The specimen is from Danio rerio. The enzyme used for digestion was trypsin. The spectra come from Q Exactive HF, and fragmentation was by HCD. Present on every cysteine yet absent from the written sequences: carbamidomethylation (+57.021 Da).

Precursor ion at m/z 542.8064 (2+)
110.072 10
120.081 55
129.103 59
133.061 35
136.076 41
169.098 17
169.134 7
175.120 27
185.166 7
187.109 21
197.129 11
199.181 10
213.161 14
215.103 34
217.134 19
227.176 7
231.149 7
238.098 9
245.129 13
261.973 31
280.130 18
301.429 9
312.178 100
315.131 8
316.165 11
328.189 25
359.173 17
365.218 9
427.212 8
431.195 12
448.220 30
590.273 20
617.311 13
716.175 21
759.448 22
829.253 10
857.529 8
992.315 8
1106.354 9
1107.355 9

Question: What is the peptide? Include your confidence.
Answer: DVILPVPAFN
Confidence: near certain

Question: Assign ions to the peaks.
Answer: immonium F at 120.081, y1+ at 133.061, a2+ at 187.109, b2+ at 215.103, y2+ at 280.130, int(PAF) at 316.165, b3+ at 328.189, int(PVPA) at 365.218, y4-NH3+ at 431.195, y4+ at 448.220

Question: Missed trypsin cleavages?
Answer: The peptide contains none.